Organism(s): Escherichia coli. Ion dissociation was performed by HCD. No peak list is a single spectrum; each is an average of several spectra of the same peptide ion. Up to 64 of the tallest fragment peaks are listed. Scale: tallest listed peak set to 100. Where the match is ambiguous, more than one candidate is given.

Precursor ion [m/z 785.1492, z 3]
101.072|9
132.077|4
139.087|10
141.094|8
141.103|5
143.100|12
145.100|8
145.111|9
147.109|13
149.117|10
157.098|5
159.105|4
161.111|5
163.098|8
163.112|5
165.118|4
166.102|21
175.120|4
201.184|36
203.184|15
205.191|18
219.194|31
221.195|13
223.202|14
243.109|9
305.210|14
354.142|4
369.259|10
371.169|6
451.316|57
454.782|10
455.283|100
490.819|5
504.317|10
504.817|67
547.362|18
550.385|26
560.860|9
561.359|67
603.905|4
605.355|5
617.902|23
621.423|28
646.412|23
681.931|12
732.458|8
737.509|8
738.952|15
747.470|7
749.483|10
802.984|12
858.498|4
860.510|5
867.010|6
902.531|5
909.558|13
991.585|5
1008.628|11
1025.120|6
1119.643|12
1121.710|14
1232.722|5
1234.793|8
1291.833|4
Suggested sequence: [+304.2054]-K[+304.2054]GDVIIGANQQAVK[+304.2054], 99%
Monoisotopic mass: 2352.4257 Da | Share of listed intensity explained: 64% | Order not shown by the fragments: G2-D3
Peak annotations: immonium Q (101.072), internal NQ (243.109), intact tag (305.210), b1^2+ (369.259), internal NQQ (371.169), y1 (451.316), b3^2+ (455.283), b4^2+ (504.817), y2 (550.385), b5^2+ (561.359), b6^2+ (617.902), y3 (621.423), b7^2+ (646.412), b8^2+ (681.931), y4-NH3 (732.458), b1 (737.509), b9^2+ (738.952), y4 (749.483), b10^2+ (802.984), b11-NH3^2+ (858.498), y5-NH3 (860.510), b11^2+ (867.010), b12^2+ (902.531), b3 (909.558), y6 (991.585), b4 (1008.628), y8 (1119.643), b5 (1121.710), y9 (1232.722), b6 (1234.793), b7 (1291.833)